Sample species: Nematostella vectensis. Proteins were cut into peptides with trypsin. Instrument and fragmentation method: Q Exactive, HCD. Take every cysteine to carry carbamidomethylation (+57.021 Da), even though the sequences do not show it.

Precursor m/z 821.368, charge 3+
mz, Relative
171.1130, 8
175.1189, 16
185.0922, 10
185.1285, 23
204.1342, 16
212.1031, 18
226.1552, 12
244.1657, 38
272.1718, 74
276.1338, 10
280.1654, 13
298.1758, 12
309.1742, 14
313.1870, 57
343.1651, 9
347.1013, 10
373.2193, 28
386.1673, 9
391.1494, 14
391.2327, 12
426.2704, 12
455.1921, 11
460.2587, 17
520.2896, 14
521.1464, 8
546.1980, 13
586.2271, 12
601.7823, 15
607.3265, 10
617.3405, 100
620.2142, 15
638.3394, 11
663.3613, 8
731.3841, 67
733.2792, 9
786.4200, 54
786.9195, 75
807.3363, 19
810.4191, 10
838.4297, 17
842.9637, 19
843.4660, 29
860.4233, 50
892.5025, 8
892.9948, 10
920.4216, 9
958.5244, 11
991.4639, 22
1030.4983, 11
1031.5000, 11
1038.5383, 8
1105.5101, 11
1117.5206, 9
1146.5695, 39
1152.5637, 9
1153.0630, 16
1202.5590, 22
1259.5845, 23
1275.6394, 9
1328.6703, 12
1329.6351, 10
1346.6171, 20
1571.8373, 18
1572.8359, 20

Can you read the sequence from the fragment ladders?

Given a precursor m/z of 821.368 and a charge of 3+, the neutral mass equals 2461.082 Da.

y ions read from the C-terminal end; the starting point is water plus a proton (19.018):
y1 175.1189: +156.1011 = R
y2 272.1718: +97.0529 = P
y3 373.2193: +101.0475 = T
y4 520.2896: +147.0703 = F
y5 617.3405: +97.0509 = P
y6 731.3841: +114.0436 = N
y7 860.4233: +129.0392 = E
y8 991.4639: +131.0406 = M
y9 1105.5101: +114.0462 = N
y10 1202.5590: +97.0489 = P
y11 1259.5845: +57.0255 = G
y12 1346.6171: +87.0326 = S
Gap between the last y ion and the whole peptide (MH+): 1115.47 = an unresolved gap

For the b series, read from the N-terminus and start from a proton (1.007):
b2 185.1285: +184.1212 = possibly A + L/I (order not shown)
b3 313.1870: +128.0585 = Q
b4 460.2587: +147.0717 = F
b5 607.3265: +147.0678 = F

The complement of y 1346.6171 lies 509.15 from b 607.3265: an unresolved gap

Putting the steps together: [184.1212]QFF[509.15]SGPNMENPFTPR. This is not a full sequence.

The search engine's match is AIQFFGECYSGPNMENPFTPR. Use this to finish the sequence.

184.1212: AI, 184.121 by calculation
509.15: GEC[Carbamidomethyl]Y, 509.158 by calculation
The peptide's calculated mass is 2461.083 Da.

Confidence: 99%
Assigned peaks: 617.3405 [y5]; 272.1718 [y2]; 731.3841 [y6]; 313.1870 [b3]; 860.4233 [y7]; 373.2193 [y3]; 185.1285 [b2]; 1259.5845 [y11]; 1202.5590 [y10]; 991.4639 [y8]; 1346.6171 [y12]; 212.1031 [int PN]; 460.2587 [b4]; 175.1189 [y1]; 601.7823 [y10²⁺]; 309.1742 [y5²⁺]; 520.2896 [y4]; 586.2271 [int PNMEN]; 1105.5101 [y9]; 276.1338 [int QF]; 347.1013 [int GEC]; 607.3265 [b5]